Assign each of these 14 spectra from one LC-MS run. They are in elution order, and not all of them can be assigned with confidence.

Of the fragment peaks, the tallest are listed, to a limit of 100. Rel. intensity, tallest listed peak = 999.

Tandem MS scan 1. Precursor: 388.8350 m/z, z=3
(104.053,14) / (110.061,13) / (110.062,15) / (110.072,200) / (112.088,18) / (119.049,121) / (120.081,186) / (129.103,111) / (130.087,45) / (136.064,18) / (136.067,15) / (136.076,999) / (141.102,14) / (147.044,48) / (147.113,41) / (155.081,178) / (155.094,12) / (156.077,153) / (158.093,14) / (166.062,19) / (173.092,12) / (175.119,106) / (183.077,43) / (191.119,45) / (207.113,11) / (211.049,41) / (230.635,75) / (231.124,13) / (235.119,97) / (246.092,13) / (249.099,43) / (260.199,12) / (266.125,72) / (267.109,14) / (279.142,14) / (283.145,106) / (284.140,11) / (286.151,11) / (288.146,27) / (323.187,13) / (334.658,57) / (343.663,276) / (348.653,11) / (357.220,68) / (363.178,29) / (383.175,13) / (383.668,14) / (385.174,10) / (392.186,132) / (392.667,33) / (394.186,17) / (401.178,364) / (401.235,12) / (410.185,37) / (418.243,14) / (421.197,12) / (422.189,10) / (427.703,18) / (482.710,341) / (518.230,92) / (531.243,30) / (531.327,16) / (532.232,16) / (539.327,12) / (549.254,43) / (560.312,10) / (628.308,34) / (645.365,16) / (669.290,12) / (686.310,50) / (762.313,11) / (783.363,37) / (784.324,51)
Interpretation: EAYDED[Dehydrated]RER
Probability: 75%
Runners-up: EAYDE[Dehydrated]DRER (10%)
Organism: Clostridioides difficile
Assigned peaks, assuming the first:
112.088  immonium R-NH3
136.076  immonium Y
158.093  y1-NH3
173.092  a2
175.119  y1
183.077  b2-H2O
230.635  y3²⁺
279.142  y4²⁺
286.151  y2-H2O
334.658  y5-H2O²⁺
343.663  y5²⁺
392.667  y6-NH3²⁺
401.178  y6²⁺
482.710  y7²⁺
518.230  y8²⁺
669.290  y5-NH3
784.324  y6-NH3

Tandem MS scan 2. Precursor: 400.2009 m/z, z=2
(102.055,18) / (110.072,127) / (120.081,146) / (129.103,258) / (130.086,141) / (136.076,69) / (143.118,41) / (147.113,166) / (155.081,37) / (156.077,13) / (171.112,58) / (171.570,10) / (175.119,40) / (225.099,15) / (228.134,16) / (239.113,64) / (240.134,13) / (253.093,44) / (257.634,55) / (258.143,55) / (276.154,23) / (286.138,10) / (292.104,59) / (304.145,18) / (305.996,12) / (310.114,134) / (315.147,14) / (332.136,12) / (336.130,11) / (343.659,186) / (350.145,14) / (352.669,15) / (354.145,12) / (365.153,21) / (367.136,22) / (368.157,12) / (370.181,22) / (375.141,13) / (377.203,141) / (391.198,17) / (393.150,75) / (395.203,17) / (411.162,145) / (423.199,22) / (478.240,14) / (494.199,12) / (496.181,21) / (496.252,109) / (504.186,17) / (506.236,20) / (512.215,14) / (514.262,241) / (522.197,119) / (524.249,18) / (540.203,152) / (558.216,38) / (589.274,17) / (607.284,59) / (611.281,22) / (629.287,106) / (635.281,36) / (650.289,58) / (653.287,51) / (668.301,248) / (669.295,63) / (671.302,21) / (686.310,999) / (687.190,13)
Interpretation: IGDHTEK
Probability: 99%
Mass error: +0.1 ppm
Organism: Clostridioides difficile
Residues the ladder does not order: none
Assigned peaks:
102.055  immonium E
110.072  immonium H
129.103  y1-H2O
130.086  y1-NH3
143.118  a2
147.113  y1
171.112  b2
225.099  internal DH-CO
239.113  internal HT
253.093  internal DH
257.634  y4²⁺
258.143  a3
276.154  y2
286.138  b3
310.114  internal GDH
315.147  y5²⁺
343.659  y6²⁺
350.145  internal HTE-H2O
368.157  internal HTE
377.203  y3
391.198  parent-H2O²⁺
395.203  a4
411.162  internal GDHT
423.199  b4
496.252  y4-H2O
506.236  b5-H2O
514.262  y4
524.249  b5
611.281  y5-H2O
629.287  y5
635.281  b6-H2O
653.287  b6
668.301  y6-H2O
686.310  y6

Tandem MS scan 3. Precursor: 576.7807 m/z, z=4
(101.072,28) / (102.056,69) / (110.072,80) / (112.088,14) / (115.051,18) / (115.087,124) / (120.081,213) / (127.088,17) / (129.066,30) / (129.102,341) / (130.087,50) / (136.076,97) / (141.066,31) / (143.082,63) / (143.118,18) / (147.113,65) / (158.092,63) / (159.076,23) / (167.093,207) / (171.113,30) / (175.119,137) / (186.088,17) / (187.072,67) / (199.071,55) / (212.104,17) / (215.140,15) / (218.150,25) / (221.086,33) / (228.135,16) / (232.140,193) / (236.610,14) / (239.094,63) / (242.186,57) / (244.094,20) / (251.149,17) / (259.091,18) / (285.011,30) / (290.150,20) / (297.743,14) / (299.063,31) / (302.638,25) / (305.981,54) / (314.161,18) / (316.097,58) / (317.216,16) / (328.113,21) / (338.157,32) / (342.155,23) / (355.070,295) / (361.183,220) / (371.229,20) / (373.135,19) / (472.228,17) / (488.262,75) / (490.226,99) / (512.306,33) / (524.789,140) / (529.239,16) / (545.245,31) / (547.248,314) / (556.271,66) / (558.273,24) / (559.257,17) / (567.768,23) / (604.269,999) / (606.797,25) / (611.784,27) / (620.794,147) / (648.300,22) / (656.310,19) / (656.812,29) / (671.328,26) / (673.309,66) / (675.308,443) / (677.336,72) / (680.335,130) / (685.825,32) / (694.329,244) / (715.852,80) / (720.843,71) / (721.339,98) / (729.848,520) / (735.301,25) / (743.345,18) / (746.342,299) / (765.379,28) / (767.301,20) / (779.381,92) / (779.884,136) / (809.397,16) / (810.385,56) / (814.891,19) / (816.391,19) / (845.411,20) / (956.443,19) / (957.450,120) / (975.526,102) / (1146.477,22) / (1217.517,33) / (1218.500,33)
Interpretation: LKENTATHTDEFAVAAGGEEGR as its M+1 isotope
Probability: 99%
Organism: Clostridioides difficile
Residues the ladder does not order: L1-K2, N4-D10
Assigned peaks:
101.072  internal AG-CO
102.056  immonium E
110.072  immonium H
112.088  immonium R-NH3
115.051  internal GG
115.087  internal AA-CO
120.081  immonium F
129.066  internal AG
143.082  internal AA
143.118  internal AV-CO
158.092  y1-NH3
159.076  internal GE-CO
171.113  internal AV
175.119  y1
186.088  internal AGG
187.072  internal GE
232.140  y2
236.610  y4-H2O²⁺
242.186  b2
244.094  internal EN
259.091  internal EE
302.638  y6²⁺
338.157  y7²⁺
361.183  y3
371.229  b3
373.135  internal GGEE
490.226  y4
529.239  y5-H2O
547.248  y5
556.271  b10²⁺
604.269  y6
611.784  b11-H2O²⁺
620.794  b11²⁺
675.308  y7
694.329  b12²⁺
720.843  b13-H2O²⁺
721.339  b13-NH3²⁺
729.848  b13²⁺
746.342  y8
779.381  b14²⁺
779.884  b14²⁺ isotope
845.411  y9

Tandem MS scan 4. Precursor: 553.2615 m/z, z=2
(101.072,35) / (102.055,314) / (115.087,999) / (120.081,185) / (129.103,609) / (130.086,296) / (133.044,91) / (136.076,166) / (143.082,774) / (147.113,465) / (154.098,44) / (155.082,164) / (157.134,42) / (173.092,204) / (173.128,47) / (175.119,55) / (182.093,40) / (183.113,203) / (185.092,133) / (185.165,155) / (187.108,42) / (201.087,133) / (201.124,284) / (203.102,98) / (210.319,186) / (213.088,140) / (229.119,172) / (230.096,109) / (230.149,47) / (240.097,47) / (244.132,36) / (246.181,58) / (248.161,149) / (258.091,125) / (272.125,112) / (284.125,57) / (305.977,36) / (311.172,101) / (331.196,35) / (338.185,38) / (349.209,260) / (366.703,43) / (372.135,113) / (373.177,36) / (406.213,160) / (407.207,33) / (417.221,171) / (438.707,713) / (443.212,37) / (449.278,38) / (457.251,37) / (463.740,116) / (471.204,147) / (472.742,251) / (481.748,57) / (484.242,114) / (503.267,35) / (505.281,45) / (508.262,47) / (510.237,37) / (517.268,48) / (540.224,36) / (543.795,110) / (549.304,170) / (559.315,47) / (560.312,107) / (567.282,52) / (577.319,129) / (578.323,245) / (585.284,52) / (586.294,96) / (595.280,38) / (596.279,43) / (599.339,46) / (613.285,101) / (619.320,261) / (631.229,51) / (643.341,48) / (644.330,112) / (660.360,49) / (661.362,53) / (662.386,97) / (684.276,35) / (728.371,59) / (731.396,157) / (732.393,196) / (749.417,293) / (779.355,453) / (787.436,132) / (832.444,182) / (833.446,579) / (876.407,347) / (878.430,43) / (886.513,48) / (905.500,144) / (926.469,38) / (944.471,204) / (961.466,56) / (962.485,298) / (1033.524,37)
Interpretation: IDPC[Carbamidomethyl]NVC[Carbamidomethyl]VK as its M+1 isotope
Probability: 99%
Organism: Clostridioides difficile
Residues the ladder does not order: I1-D2
Assigned peaks:
129.103  y1-H2O
130.086  y1-NH3
133.044  immonium C(cam)
147.113  y1
201.124  a2
229.119  b2
246.181  y2
372.135  internal PC[Carbamidomethyl]N
406.213  y3
438.707  y7²⁺
471.204  internal PC[Carbamidomethyl]NV
505.281  y4
619.320  y5
631.229  internal PC[Carbamidomethyl]NVC[Carbamidomethyl]
779.355  y6
876.407  y7

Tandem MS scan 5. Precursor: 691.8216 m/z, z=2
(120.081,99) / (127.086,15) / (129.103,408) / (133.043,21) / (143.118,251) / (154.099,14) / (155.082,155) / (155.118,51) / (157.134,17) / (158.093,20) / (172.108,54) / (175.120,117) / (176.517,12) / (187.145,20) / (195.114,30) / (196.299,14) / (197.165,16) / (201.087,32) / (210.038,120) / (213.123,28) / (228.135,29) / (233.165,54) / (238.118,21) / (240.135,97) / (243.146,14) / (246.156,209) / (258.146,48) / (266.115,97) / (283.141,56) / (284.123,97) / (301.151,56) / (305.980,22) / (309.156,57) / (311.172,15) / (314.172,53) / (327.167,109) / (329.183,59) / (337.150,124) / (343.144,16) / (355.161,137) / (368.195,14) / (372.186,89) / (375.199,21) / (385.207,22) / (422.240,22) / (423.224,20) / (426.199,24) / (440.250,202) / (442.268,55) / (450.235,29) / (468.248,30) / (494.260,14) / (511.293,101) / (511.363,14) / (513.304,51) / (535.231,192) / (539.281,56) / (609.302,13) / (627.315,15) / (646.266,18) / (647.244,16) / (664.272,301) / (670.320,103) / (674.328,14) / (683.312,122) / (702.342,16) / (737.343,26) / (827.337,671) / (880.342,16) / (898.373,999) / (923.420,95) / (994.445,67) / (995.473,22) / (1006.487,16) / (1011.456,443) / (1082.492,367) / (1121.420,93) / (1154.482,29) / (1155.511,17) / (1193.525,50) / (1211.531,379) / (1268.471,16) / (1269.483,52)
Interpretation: [Carbamyl]-KEALAYEC[Carbamidomethyl]EAR
Probability: 90%
Mass error: -0.7 ppm
Organism: Clostridioides difficile
Residues the ladder does not order: none
Assigned peaks:
133.043  immonium C(cam)
158.093  y1-NH3
172.108  b1
175.120  y1
201.087  internal EA
246.156  y2
283.141  b2-H2O
284.123  b2-NH3
301.151  b2
314.172  internal EAL
355.161  b3-NH3
372.186  b3
375.199  y3
385.207  internal EALA
468.248  b4-NH3
535.231  y4
539.281  b5-NH3
646.266  y5-H2O
647.244  y5-NH3
664.272  y5
683.312  parent-NH3²⁺
702.342  b6-NH3
827.337  y6
898.373  y7
1011.456  y8
1082.492  y9
1193.525  y10-H2O
1211.531  y10

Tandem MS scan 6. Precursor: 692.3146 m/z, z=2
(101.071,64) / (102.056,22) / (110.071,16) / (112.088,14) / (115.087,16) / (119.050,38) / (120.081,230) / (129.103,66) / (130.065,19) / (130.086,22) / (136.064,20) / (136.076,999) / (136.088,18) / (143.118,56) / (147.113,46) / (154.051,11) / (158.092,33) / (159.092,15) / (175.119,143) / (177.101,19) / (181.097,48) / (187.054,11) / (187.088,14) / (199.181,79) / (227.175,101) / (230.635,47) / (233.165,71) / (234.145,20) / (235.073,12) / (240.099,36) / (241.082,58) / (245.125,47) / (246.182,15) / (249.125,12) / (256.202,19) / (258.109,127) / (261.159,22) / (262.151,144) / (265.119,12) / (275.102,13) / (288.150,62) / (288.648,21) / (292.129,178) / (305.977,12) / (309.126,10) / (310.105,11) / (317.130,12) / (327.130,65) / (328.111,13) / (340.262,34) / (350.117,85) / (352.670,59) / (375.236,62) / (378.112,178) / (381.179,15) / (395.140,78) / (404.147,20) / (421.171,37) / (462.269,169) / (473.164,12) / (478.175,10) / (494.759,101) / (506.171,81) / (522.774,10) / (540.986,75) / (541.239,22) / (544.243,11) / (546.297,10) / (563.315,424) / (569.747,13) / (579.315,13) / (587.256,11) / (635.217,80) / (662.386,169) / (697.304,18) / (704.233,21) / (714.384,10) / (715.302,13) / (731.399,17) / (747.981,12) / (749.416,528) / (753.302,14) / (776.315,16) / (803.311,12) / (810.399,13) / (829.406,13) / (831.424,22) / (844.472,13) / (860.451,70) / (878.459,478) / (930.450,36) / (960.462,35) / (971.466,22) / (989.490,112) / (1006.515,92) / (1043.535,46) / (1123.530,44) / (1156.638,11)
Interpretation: C[Pyro-carbamidomethyl]AYQESVTSISR
Probability: 70%
Assigned peaks:
101.071  immonium Q
102.056  immonium E
112.088  immonium R-NH3
136.076  immonium Y
158.092  y1-NH3
175.119  y1
187.054  a2
240.099  internal QE-H2O
245.125  y2-NH3
258.109  internal QE
262.151  y2
292.129  internal YQ
350.117  a3
375.236  y3
378.112  b3
421.171  internal YQE
462.269  y4
478.175  a4
494.759  y9-H2O²⁺
506.171  b4
563.315  y5
635.217  b5
662.386  y6
704.233  b6-H2O
731.399  y7-H2O
749.416  y7
803.311  b7-H2O
860.451  y8-H2O
878.459  y8
989.490  y9-NH3
1006.515  y9

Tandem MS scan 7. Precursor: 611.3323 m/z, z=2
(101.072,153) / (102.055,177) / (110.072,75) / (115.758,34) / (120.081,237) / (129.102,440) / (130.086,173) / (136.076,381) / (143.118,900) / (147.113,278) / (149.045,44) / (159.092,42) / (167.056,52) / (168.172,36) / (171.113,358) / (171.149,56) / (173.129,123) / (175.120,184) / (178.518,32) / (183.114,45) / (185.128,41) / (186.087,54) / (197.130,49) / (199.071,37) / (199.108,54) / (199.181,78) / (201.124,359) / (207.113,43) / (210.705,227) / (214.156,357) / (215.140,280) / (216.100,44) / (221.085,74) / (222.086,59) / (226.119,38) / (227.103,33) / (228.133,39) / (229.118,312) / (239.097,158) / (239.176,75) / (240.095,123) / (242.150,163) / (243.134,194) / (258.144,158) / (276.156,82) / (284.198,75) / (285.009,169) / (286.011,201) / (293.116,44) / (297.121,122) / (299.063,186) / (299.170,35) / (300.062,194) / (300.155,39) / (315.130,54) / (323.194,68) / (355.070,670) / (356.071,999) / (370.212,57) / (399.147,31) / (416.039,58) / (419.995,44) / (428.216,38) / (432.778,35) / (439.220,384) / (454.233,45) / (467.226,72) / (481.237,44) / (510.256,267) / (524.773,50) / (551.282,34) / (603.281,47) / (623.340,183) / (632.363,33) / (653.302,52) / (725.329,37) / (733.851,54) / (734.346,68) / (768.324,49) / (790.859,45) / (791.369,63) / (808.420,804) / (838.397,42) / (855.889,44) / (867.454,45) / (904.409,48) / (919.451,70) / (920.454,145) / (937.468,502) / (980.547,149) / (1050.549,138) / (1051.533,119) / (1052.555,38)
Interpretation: GLLEGQLAYEK as its M+1 isotope
Probability: 99%
Organism: Clostridioides difficile
Residues the ladder does not order: G1-L2, G5-Q6
Assigned peaks:
101.072  immonium Q
102.055  immonium E
129.102  y1-H2O
130.086  y1-NH3
136.076  immonium Y
143.118  a2
147.113  y1
171.113  b2
258.144  y2-H2O
276.156  y2
284.198  b3
297.121  internal EGQ-H2O
299.170  internal GQL
300.155  internal LEG
315.130  internal EGQ
370.212  internal GQLA
428.216  internal LEGQ
439.220  y3
510.256  y4
623.340  y5
808.420  y7
919.451  y8-H2O
920.454  y8-H2O isotope
937.468  y8
1050.549  y9

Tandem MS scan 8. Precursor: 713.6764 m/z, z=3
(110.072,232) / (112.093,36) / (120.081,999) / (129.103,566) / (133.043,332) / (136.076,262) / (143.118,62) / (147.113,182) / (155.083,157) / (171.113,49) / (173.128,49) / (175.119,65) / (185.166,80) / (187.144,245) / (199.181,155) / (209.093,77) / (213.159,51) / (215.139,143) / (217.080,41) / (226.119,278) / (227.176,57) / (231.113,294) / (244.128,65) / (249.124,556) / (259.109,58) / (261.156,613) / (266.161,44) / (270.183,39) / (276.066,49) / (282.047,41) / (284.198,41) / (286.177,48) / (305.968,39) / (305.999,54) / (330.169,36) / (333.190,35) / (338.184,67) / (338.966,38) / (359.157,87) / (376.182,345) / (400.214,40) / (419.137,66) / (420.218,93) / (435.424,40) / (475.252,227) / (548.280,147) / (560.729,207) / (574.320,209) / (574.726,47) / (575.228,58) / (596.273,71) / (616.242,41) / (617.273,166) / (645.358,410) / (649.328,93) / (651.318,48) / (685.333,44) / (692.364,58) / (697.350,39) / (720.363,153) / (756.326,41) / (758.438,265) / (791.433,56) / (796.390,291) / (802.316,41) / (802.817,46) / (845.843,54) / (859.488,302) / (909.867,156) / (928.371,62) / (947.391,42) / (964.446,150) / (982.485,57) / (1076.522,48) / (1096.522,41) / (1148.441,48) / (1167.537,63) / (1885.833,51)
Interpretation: EFC[Carbamidomethyl]DEHKGYITLAVVDNK as its M+1 isotope
Probability: 90%
Organism: Clostridioides difficile
Residues the ladder does not order: E1-I10
Assigned peaks:
110.072  immonium H
120.081  immonium F
129.103  y1-H2O
133.043  immonium C(cam)
136.076  immonium Y
143.118  internal AV-CO
147.113  y1
171.113  internal AV
187.144  internal IT-CO
215.139  internal IT
244.128  y2-NH3
249.124  a2
259.109  b2-H2O
261.156  y2
266.161  internal HK
270.183  internal AVV
276.066  internal C[Carbamidomethyl]D
284.198  internal LAV
286.177  internal TLA
359.157  y3-NH3
376.182  y3
419.137  b3-H2O
475.252  y4
574.320  y5
574.726  b9-H2O²⁺
575.228  b9-H2O²⁺ isotope
645.358  y6
758.438  y7
859.488  y8
928.371  b7-H2O
1148.441  b9-H2O

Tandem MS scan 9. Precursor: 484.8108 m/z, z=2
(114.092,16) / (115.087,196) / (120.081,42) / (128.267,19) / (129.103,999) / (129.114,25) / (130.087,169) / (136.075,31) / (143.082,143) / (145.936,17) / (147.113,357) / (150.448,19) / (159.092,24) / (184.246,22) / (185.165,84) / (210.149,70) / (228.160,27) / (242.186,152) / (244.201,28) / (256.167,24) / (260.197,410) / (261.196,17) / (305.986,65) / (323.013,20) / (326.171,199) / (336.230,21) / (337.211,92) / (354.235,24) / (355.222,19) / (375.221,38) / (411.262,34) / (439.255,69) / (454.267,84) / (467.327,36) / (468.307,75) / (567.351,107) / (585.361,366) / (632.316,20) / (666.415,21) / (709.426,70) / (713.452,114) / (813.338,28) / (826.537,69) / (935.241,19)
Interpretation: [Carbamyl]-VLKPIDIK
Probability: 90%
Mass error: +0.4 ppm
Organism: Clostridioides difficile
Residues the ladder does not order: P4-I5
Assigned peaks:
115.087  a1
129.103  y1-H2O
130.087  y1-NH3
143.082  b1
147.113  y1
242.186  y2-H2O
256.167  b2
260.197  y2
326.171  internal PID
355.222  b6²⁺
375.221  y3
439.255  internal PIDI
454.267  internal KPID
567.351  y5-H2O
585.361  y5
709.426  b6
713.452  y6
826.537  y7

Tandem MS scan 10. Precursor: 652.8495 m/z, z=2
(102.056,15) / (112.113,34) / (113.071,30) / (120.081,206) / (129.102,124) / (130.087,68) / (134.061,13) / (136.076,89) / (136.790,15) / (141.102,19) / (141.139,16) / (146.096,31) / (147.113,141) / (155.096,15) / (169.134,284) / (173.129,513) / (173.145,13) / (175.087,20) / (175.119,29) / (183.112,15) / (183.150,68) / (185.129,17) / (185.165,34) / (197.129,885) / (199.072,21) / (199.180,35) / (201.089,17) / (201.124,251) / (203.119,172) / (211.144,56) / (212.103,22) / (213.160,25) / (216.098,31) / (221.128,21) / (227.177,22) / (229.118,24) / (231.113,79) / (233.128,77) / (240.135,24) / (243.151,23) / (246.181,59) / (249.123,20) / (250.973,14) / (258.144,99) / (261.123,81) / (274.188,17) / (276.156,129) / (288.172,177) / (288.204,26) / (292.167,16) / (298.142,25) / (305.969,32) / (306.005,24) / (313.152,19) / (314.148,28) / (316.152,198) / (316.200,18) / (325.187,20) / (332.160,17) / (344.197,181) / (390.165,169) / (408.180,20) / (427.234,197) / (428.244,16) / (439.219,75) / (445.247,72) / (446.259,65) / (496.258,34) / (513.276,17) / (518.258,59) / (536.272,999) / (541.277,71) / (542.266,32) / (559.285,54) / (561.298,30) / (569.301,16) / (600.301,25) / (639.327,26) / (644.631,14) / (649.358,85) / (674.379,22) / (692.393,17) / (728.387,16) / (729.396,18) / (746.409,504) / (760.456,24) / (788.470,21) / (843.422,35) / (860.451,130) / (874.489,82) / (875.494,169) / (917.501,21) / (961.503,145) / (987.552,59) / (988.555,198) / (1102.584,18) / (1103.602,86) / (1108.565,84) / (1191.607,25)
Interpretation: [Delta:H(2)C(2)]-LGFTNPLPYEK
Probability: 85%
Mass error: +2.5 ppm
Organism: Clostridioides difficile
Residues the ladder does not order: L1-G2
Assigned peaks:
102.056  immonium E
112.113  a1
120.081  immonium F
129.102  y1-H2O
130.087  y1-NH3
136.076  immonium Y
147.113  y1
169.134  a2
183.150  internal PL-CO
197.129  b2
211.144  internal PL
212.103  internal NP
216.098  internal TN
221.128  internal FT-CO
231.113  internal FT-H2O
233.128  internal PY-CO
249.123  internal FT
258.144  y2-H2O
261.123  internal PY
276.156  y2
313.152  internal TNP
316.200  a3
325.187  internal NPL
344.197  b3
390.165  internal PYE
427.234  b4-H2O
439.219  y3
445.247  b4
518.258  y4-H2O
536.272  y4
541.277  b5-H2O
542.266  b5-NH3
559.285  b5
600.301  internal PLPYE
649.358  y5
746.409  y6
843.422  y7-NH3
860.451  y7
961.503  y8
1108.565  y9

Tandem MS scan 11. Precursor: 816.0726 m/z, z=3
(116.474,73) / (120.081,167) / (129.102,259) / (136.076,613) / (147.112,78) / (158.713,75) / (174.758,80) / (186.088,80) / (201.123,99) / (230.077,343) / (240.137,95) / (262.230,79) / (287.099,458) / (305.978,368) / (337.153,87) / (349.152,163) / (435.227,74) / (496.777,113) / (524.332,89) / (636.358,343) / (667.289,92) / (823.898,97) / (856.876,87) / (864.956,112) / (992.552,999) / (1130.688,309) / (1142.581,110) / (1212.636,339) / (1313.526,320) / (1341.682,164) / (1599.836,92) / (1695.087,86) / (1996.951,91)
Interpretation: DNGINAYVGTVEGYPEIEHVIR as its M+1 isotope
Probability: 85%
Organism: Clostridioides difficile
Residues the ladder does not order: D1-N2, I4-V11, G13-Y14, P15-E18, H19-R22
Assigned peaks:
136.076  immonium Y
186.088  internal NA
201.123  internal TV
230.077  b2
287.099  b3
349.152  internal NAY
496.777  y8²⁺
524.332  y4
992.552  y8
1212.636  y10
1341.682  y11

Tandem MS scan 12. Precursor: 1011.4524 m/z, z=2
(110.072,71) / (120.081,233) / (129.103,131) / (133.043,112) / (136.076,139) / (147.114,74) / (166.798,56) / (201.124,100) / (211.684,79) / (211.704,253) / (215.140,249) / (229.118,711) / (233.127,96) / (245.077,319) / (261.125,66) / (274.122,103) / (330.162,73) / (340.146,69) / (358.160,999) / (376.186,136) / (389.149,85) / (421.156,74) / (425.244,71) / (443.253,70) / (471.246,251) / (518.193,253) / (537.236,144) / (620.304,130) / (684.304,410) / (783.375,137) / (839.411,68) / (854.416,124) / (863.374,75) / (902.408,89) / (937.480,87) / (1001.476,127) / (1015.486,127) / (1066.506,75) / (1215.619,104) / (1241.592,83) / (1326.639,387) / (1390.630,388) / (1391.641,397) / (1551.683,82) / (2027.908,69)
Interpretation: LDEIC[Carbamidomethyl]PYEFAVFM[Oxidation]NEK as its M+1 isotope
Probability: 99%
Organism: Clostridioides difficile
Residues the ladder does not order: L1-D2, P6-E8, M13-E15
Assigned peaks:
120.081  immonium F
129.103  y1-H2O
133.043  immonium C(cam)
136.076  immonium Y
147.114  y1
201.124  a2
229.118  b2
233.127  internal PY-CO
245.077  internal DE
261.125  internal PY
274.122  internal IC[Carbamidomethyl]
330.162  a3
340.146  b3-H2O
358.160  b3
421.156  internal C[Carbamidomethyl]PY
443.253  a4
471.246  b4
518.193  internal DEIC[Carbamidomethyl]
537.236  y4
620.304  y5-CH4SO
684.304  y5
783.375  y6
854.416  y7
937.480  y8-CH4SO
1001.476  y8
1326.639  y11-CH4SO
1390.630  y11
1391.641  y11 isotope

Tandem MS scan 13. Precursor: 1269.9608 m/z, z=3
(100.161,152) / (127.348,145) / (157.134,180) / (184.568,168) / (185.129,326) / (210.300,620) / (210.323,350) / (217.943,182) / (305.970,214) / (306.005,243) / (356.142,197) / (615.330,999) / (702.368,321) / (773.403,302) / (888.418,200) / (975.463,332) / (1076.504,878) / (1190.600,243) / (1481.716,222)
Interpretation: ALLTDIGTEELAHVELIC[Carbamidomethyl]TM[Oxidation]VYQ[Deamidated]LTSDASPEELK as its M+1 isotope
Probability: 35%
Runners-up: ALLTDIGTEELAHVELIC[Carbamidomethyl]TM[Oxidation]VYQLTSDASPEELK as its M+2 isotope (25%)
Assigned peaks, assuming the first:
157.134  a2
185.129  b2
356.142  internal PEE
615.330  y5
702.368  y6
773.403  y7
888.418  y8
975.463  y9
1076.504  y10
1481.716  y13

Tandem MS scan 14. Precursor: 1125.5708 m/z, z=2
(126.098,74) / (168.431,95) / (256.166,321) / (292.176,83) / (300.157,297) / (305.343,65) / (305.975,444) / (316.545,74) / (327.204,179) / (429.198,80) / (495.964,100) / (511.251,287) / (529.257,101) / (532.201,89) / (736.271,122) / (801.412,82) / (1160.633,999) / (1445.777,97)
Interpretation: [Carbamyl]-VIADSFEGEVPLESFVQNVK
Probability: 40%
Assigned peaks:
256.166  b2
300.157  internal IAD
327.204  b3
511.251  b5-H2O
529.257  b5
1160.633  y10
1445.777  y13

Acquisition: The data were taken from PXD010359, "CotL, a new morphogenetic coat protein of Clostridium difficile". Material from Clostridioides difficile 630 was analysed. Sample details: strain: 630; material: spores; extract: total spore proteins, urea 8 M. The digesting enzyme was trypsin. Which instrument and fragmentation? Q Exactive HF and HCD.